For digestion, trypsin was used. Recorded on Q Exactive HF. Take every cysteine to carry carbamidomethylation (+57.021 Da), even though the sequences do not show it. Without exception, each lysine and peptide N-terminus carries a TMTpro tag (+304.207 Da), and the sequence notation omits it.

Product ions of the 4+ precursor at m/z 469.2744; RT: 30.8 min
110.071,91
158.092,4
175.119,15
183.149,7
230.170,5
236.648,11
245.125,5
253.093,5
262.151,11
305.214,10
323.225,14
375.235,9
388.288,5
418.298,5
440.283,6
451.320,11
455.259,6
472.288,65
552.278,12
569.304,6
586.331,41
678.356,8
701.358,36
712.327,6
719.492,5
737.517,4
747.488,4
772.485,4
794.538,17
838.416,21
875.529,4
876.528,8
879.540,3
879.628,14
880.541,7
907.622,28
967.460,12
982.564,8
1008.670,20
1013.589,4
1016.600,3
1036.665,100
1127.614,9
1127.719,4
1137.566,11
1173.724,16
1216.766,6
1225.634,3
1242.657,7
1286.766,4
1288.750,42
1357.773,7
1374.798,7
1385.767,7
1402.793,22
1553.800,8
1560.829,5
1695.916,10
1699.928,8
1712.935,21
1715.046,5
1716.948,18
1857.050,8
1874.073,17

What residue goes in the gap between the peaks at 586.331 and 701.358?
The separation is 115.027, consistent with aspartate (D) at residue mass 115.027.

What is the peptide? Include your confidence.
1. KGIEHDNPISR (confidence 99%)

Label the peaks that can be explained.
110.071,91 H immonium
158.092,4 y1-NH3
175.119,15 y1
183.149,7 ?
230.170,5 ?
236.648,11 y4^2
245.125,5 y2-NH3
253.093,5 HD internal
262.151,11 y2
305.214,10 whole tag
323.225,14 ?
375.235,9 y3
388.288,5 ?
418.298,5 ?
440.283,6 ?
451.320,11 ?
455.259,6 y4-NH3
472.288,65 y4
552.278,12 ?
569.304,6 y5-NH3
586.331,41 y5
678.356,8 ?
701.358,36 y6
712.327,6 ?
719.492,5 ?
737.517,4 b1
747.488,4 ?
772.485,4 ?
794.538,17 b2
838.416,21 y7
875.529,4 ?
876.528,8 ?
879.540,3 ?
879.628,14 a3
880.541,7 ?
907.622,28 b3
967.460,12 y8
982.564,8 ?
1008.670,20 a4
1013.589,4 ?
1016.600,3 ?
1036.665,100 b4
1127.614,9 ?
1127.719,4 ?
1137.566,11 y10
1173.724,16 b5
1216.766,6 ?
1225.634,3 ?
1242.657,7 ?
1286.766,4 ?
1288.750,42 b6
1357.773,7 ?
1374.798,7 a7
1385.767,7 b7-NH3
1402.793,22 b7
1553.800,8 ?
1560.829,5 ?
1695.916,10 ?
1699.928,8 ?
1712.935,21 ?
1715.046,5 ?
1716.948,18 ?
1857.050,8 ?
1874.073,17 precursor